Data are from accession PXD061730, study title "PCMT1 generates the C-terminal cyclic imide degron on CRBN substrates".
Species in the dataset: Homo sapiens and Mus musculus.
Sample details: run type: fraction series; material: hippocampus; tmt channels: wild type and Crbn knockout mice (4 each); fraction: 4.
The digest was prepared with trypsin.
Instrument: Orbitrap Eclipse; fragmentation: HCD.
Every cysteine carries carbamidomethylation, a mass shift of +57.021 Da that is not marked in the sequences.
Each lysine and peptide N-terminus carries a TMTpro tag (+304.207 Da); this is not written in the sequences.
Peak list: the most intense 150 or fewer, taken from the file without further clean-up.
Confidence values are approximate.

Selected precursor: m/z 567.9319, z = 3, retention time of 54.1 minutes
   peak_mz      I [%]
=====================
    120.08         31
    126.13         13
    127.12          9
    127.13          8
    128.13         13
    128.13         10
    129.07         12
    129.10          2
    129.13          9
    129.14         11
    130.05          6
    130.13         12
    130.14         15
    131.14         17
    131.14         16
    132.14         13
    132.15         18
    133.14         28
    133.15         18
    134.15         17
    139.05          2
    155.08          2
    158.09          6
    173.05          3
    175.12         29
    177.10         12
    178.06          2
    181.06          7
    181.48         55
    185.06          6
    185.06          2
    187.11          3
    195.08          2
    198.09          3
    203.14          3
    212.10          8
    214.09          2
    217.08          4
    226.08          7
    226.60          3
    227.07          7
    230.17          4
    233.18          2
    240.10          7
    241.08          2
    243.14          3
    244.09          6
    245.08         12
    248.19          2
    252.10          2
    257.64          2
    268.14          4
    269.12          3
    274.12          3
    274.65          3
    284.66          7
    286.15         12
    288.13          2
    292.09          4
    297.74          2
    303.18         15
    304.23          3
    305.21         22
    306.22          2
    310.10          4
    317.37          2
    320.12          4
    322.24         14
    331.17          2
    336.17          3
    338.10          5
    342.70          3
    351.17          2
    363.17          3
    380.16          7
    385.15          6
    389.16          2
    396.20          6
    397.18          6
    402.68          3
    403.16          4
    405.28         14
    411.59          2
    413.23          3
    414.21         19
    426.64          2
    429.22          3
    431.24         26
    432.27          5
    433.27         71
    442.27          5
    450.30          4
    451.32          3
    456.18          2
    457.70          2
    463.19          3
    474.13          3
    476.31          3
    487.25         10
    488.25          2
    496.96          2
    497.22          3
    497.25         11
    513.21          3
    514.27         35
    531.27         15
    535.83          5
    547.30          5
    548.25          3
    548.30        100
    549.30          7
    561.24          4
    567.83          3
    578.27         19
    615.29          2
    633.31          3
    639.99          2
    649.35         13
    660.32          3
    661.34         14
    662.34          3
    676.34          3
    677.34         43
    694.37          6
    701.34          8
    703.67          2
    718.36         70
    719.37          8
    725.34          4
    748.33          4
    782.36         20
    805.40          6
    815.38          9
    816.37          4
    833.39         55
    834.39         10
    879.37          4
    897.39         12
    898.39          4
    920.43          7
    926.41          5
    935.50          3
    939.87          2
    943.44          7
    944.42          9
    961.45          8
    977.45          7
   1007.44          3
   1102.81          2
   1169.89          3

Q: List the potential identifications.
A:
1. QDEQN[Deamidated]GFM[Oxidation]QQR	99%

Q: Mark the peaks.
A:
- 175.12: y1+
- 303.18: y2+
- 431.24: y3+
- 578.27: y4+
- 725.34: y5+
- 363.17: y5++
- 782.36: y6+
- 897.39: y7+
- 433.27: b1+
- 548.30: b2+
- 677.34: b3+
- 805.40: b4+
- 920.43: b5+
- 977.45: b6+
- 158.09: y1-NH3+
- 286.15: y2-NH3+
- 413.23: y3-H2O+
- 414.21: y3-NH3+
- 514.27: y4-CH4SO+
- 561.24: y4-NH3+
- 661.34: y5-CH4SO+
- 331.17: y5-CH4SO++
- 718.36: y6-CH4SO+
- 833.39: y7-CH4SO+
- 961.45: y8-CH4SO+
- 531.27: b2-NH3+
- 660.32: b3-NH3+
- 405.28: a1+
- 649.35: a3+
- 173.05: int(N[Deamidated]G)
- 217.08: int(DE-CO)
- 227.07: int(DE-H2O)
- 244.09: int(QN[Deamidated])
- 245.08: int(DE)
- 320.12: int(N[Deamidated]GF)
- 120.08: Imm-F
- 305.21: cleaved tag
- 126.13: reporter ion
- 127.12: reporter ion
- 127.13: reporter ion
- 128.13: reporter ion
- 128.13: reporter ion
- 129.13: reporter ion
- 129.14: reporter ion
- 130.13: reporter ion
- 130.14: reporter ion
- 131.14: reporter ion
- 131.14: reporter ion
- 132.14: reporter ion
- 132.15: reporter ion
- 133.14: reporter ion
- 133.15: reporter ion
- 134.15: reporter ion
- 306.22: cleaved tag isotope
- 549.30: b2+ isotope
- 662.34: y5-CH4SO+ isotope
- 719.37: y6-CH4SO+ isotope
- 834.39: y7-CH4SO+ isotope
- 898.39: y7+ isotope

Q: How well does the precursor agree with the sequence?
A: Calc. m/z 567.9322, error -0.6 ppm.

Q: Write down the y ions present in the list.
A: y1, y2, y3, y4, y5, y6 and y7.